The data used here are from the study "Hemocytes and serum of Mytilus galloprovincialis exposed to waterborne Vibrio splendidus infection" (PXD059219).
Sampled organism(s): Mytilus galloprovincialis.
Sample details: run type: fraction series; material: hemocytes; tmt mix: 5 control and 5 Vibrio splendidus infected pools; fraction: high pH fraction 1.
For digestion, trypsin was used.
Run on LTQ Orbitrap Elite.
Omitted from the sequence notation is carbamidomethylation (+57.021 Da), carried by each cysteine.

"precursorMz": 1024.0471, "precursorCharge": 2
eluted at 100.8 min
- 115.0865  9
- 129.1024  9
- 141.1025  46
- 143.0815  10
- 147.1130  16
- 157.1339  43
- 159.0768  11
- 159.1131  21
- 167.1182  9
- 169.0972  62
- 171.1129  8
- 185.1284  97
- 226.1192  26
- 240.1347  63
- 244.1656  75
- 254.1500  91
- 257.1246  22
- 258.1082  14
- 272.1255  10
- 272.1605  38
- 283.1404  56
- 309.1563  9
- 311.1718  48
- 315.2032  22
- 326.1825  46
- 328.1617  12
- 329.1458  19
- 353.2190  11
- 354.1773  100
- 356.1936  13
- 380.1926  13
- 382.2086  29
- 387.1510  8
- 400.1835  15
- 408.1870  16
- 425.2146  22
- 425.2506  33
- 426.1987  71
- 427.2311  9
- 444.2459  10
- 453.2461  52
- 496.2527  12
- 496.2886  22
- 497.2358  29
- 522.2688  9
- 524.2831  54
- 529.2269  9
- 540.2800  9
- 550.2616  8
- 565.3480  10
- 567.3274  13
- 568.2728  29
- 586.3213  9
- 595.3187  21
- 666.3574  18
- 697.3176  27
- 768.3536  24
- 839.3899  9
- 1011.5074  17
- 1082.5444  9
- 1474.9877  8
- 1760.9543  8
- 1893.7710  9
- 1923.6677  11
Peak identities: y(1) 147.1130, y(2) 244.1656, y(3) 315.2032, y(4) 444.2459, y(6) 586.3213, y(11) 1011.5074, y(12) 1082.5444, b(2) 185.1284, b(3) 272.1605, y(1)-H2O 129.1024, b(2)-H2O 167.1182, b(3)-H2O 254.1500, b(4)-H2O 353.2190, a(2) 157.1339, internal PAG 226.1192, internal AAP 240.1347, internal AGGA 257.1246, internal AAD 258.1082, internal AAE 272.1255, internal PAGG 283.1404, internal AAAP 311.1718, internal AAAD 329.1458, internal PAGGA 354.1773, internal DAAE 387.1510, internal PAAAD 426.1987, internal PAGGAV 453.2461, internal PAAADA 497.2358
Interpretation: LASVPAGGAVAAAPAAADAAEAPK
Certainty: 90%
Mods: none | Precursor error: +2.5 ppm | Explained intensity: 58% | Bonds covered: 9 of 23 | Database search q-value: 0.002